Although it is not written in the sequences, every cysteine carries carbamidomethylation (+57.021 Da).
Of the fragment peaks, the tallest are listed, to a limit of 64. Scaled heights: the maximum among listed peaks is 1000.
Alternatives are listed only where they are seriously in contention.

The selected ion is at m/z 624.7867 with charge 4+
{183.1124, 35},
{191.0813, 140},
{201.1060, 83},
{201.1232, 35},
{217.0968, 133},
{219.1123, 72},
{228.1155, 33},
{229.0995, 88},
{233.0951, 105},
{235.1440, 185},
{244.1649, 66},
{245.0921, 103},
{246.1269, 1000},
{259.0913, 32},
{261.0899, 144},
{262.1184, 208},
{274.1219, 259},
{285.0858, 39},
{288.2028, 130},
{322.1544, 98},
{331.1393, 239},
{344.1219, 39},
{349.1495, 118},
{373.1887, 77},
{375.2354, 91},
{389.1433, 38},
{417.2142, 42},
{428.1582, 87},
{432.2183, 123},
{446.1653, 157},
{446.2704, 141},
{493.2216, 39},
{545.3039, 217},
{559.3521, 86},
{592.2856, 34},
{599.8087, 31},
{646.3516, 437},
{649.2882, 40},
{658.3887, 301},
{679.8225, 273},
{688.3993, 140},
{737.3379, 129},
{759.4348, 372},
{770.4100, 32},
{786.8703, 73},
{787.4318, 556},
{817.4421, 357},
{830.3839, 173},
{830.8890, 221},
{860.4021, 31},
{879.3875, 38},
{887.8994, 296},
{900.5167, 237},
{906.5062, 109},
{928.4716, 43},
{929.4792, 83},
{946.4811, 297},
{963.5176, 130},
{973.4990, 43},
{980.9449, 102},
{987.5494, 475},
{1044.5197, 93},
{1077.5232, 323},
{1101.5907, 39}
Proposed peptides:
- CIVYWDSVDCHAIREVCGTR, probability 0.99
Modified residues: only the fixed ones
Elemental formula: C105H162N32O33S3
Calculated monoisotopic mass: 2495.1144 Da
Mass error: +1.3 ppm
Share of listed intensity explained: 30%
Bond coverage: 11 of 19
Source protein: Cilia- and flagella-associated protein 52 (LMXM_28_1110, E9AZS9)
Protein positions: 530-549
Residues whose order the peaks leave open: C1-I2, H11-E15, C17-R20
Peak labels:
246.1269  a2
274.1219  b2
373.1887  b3
389.1433  internal WDS
493.2216  y4
592.2856  y5
599.8087  y10++
679.8225  y11++
737.3379  y12++
786.8703  y13++
830.3839  y14++
830.8890  y14++ M+1
860.4021  y7-NH3
879.3875  b14-H2O++
887.8994  y15++
973.4990  y8-NH3
980.9449  y16++
1044.5197  y9-NH3
Likely co-fragmented peptide: DGNGFISAAELR (2+), giving y2 288.2028, b4 344.1219, y6 646.3516, y7 759.4348, y8 906.5062, y9 963.5176

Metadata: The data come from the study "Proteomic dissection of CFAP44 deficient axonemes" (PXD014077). The sample was prepared from Leishmania mexicana MHOM/GT/2001/U1103. Experimental condition: strain: MHOM/GT/2001/U1103 Cas9 T7; material: flagellar skeletons (axonemes) of promastigotes; genotype: parental (Cas9 T7); extract: detergent- and salt-insoluble flagellar skeleton fraction. Protease used: trypsin. Instrument = Q Exactive; fragmentation = HCD.